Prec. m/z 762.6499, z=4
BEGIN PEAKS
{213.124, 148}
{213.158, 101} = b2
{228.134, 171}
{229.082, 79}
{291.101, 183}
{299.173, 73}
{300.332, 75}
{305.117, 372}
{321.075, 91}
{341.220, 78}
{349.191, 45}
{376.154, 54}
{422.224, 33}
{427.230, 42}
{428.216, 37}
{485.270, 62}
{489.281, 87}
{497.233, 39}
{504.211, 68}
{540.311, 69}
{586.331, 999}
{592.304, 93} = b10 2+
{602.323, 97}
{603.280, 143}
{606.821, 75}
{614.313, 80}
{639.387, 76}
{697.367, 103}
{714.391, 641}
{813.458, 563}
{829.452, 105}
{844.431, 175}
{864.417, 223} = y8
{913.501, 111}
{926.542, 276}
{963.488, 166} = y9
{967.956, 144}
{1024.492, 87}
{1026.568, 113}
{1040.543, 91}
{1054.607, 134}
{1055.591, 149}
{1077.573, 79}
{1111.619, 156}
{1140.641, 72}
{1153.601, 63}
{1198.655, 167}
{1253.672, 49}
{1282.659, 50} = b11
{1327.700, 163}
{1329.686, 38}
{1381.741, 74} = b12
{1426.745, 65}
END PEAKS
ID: VLEDSRQQVQVVGLQEYLVTCADDVIK - 0.60; or something unlisted - 0.40

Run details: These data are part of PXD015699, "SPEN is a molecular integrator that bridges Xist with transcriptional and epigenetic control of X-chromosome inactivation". Derived from Mus musculus. Sample conditions: material: nuclear extract; extract: GFP-trap immunoprecipitate. Proteolytic enzyme: trypsin. The instrument was Q Exactive HF-X, and the fragmentation method was HCD.